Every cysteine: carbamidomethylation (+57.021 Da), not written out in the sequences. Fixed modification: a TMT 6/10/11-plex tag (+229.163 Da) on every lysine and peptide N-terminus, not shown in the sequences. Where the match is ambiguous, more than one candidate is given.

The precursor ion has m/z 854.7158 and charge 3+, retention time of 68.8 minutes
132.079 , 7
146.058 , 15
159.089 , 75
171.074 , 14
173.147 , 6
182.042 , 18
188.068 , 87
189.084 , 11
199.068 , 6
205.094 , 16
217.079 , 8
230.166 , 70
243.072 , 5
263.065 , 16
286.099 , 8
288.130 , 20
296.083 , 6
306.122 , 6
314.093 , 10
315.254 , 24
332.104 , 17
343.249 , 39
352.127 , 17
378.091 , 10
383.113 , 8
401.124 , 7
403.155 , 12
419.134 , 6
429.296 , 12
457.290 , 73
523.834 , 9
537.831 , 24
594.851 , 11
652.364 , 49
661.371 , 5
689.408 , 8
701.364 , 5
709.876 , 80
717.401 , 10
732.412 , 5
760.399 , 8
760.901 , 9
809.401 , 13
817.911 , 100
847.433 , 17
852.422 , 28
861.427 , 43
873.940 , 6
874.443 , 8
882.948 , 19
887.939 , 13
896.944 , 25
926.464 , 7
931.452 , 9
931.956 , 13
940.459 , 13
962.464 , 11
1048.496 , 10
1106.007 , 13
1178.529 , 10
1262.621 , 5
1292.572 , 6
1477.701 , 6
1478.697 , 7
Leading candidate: LNPYKNDDTDSASTDDM[+15.9949]W
How sure: 99%
Calculated mass: 2561.1634 Da
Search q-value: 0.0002
Protein: Protein phosphatase 1A (Ppm1a, P49443)
Position in protein: 365-382
Species: Mus musculus
What each peak is: 159.089 -> immonium W, 171.074 -> int. ST-H2O, 189.084 -> int. ST, 199.068 -> int. DT-H2O, 205.094 -> y(1), 217.079 -> int. DT, 230.166 -> whole tag, 263.065 -> int. DM[+15.9949], 288.130 -> y(2)-CH4SO, 314.093 -> int. DDT-H2O, 315.254 -> a(1), 332.104 -> int. DDT, 343.249 -> b(1), 352.127 -> y(2), 378.091 -> int. DDM[+15.9949], 403.155 -> y(3)-CH4SO, 419.134 -> int. DTDS, 429.296 -> a(2), 457.290 -> b(2), 537.831 -> b(5) 2+, 594.851 -> b(6) 2+, 652.364 -> b(7) 2+, 689.408 -> a(4), 701.364 -> b(8)-NH3 2+, 709.876 -> b(8) 2+, 717.401 -> b(4), 732.412 -> int. NPYK, 760.399 -> b(9) 2+, 760.901 -> b(9) 2+ M+1, 809.401 -> b(10)-NH3 2+, 817.911 -> b(10) 2+, 847.433 -> int. PYKND, 852.422 -> b(11)-H2O 2+, 861.427 -> b(11) 2+, 887.939 -> b(12)-H2O 2+, 896.944 -> b(12) 2+, 931.452 -> b(13)-H2O 2+, 931.956 -> b(13)-H2O 2+ M+1, 940.459 -> b(13) 2+, 962.464 -> int. PYKNDD, 1048.496 -> b(15) 2+, 1106.007 -> b(16) 2+

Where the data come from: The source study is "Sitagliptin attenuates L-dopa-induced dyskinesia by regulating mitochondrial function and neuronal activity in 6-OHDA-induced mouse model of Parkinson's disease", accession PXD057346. Biological source: Mus musculus. Digestion: trypsin. Instrument: Orbitrap Exploris 240 (fragmentation by HCD).